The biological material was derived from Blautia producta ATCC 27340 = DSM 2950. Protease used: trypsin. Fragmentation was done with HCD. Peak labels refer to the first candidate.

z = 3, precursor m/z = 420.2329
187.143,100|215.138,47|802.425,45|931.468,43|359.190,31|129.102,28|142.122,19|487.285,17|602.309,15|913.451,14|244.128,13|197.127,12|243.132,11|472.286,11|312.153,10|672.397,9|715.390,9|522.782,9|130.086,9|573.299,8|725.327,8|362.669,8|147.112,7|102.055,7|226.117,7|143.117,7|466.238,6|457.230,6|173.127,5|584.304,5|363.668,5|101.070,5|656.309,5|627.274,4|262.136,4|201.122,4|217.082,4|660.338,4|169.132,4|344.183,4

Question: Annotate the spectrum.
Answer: a2 at 187.143, b2 at 215.138, y7 at 802.425, y8 at 931.468, y3 at 359.190, y1-H2O at 129.102, y4 at 487.285, y5 at 602.309, y8-H2O at 913.451, y2-H2O at 244.128, b2-H2O at 197.127, LE internal at 243.132, y6 at 715.390, y9^2 at 522.782, y1-NH3 at 130.086, y10^2 at 573.299, y1 at 147.112, immonium E at 102.055, y8^2 at 466.238, y8-H2O^2 at 457.230, SI-CO internal at 173.127, y5-H2O at 584.304, y2 at 262.136, SI internal at 201.122, ES internal at 217.082, TLE internal at 344.183

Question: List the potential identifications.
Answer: ITLESIDKPDK (confident, 99%)

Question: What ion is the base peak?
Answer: m/z 187.143 = a2; the first 2 residues (IT), charge 1+, minus CO.